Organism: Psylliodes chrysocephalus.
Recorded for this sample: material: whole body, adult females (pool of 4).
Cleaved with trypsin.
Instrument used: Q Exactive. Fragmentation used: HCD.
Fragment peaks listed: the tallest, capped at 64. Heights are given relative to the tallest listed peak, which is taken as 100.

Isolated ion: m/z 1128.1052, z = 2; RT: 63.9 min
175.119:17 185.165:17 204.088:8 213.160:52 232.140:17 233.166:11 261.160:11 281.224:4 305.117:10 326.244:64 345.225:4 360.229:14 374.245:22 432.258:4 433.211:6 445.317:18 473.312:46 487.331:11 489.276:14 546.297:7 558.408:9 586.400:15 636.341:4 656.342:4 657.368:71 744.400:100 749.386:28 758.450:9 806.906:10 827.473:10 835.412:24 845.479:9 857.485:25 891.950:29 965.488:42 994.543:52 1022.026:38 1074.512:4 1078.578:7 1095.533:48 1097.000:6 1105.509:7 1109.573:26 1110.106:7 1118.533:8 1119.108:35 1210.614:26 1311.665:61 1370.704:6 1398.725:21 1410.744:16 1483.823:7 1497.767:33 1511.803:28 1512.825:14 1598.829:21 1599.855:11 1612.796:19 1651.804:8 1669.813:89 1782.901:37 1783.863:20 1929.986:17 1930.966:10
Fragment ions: y8 at 744.400, y17 at 1669.813, y7 at 657.368, b3 at 326.244, y13 at 1311.665, b2 at 213.160, y10 at 994.543, b4 at 473.312, y19^2 at 965.488, y20^2 at 1022.026, y18 at 1782.901, precursor-H2O^2 at 1119.108, y15 at 1497.767, y18^2 at 891.950, y15^2 at 749.386, b14 at 1511.803, y12 at 1210.614, y11 at 1109.573, y9 at 857.485, y17^2 at 835.412, LLF internal at 374.245, b15 at 1598.829, b13 at 1398.725, y16 at 1612.796, a4 at 445.317, y1 at 175.119, y19 at 1929.986, a2 at 185.165, y2 at 232.140, y14 at 1410.744, b5 at 586.400, y5 at 489.276, LF internal at 261.160, LF-CO internal at 233.166, LLFL internal at 487.331, b8-H2O at 827.473, y16^2 at 806.906, b7 at 758.450, b8 at 845.479, y17-H2O at 1651.804, y21^2 at 1078.578, a14 at 1483.823, FLGD internal at 433.211, y13^2 at 656.342, y3 at 345.225, y4 at 432.258
Suggested sequence: VLLFLGDSVTTDHISPAGSIGR
Est. probability: 0.99
Runners-up: none in contention
Chemical formula: C100H163N27O32
Monoisotopic mass: 2254.1957 Da
Mass error: +0.0 ppm
Bond coverage: 20 of 21
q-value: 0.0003
Protein: Cytoplasmic aconitate hydratase (PSYICH_LOCUS13773, A0A9P0DBD9)
Location: 672-693
Measured neutral mass: 2254.196 Da
Order taken from the database: P16-A17